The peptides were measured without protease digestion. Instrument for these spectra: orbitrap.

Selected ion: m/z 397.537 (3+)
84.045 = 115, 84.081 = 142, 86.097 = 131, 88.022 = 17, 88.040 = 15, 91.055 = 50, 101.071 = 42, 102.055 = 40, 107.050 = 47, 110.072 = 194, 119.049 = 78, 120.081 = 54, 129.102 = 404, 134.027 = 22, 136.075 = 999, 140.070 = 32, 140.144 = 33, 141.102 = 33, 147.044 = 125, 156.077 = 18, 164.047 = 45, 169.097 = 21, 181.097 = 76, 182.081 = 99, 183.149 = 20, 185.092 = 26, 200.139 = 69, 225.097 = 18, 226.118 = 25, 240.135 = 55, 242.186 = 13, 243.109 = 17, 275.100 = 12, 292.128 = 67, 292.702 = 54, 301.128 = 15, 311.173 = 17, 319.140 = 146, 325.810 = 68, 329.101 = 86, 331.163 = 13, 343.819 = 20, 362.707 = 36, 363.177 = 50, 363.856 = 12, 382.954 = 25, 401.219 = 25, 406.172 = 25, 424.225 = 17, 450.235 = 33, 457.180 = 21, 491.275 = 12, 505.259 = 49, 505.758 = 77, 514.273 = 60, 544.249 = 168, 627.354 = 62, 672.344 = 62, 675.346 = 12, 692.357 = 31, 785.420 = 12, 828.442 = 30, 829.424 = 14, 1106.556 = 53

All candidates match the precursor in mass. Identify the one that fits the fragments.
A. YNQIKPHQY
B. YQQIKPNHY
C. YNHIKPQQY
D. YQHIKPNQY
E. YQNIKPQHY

The answer is E, YQNIKPQHY.

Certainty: confident, 99%
Peak annotations:
84.045,imm(Q-NH3)
84.081,imm(K-NH3)
86.097,imm(L/I)
101.071,imm(Q)
110.072,imm(H)
136.075,imm(Y)
182.081,y1
226.118,internal-PQ
242.186,internal-IK
243.109,internal-QN
275.100,b2-NH3
292.128,b2
301.128,y2-H2O
319.140,y2
363.177,internal-PQH
406.172,b3
450.235,y7(2+)
505.259,b8(2+)
505.758,y8-NH3(2+)
514.273,y8(2+)
544.249,y4
672.344,y5
785.420,y6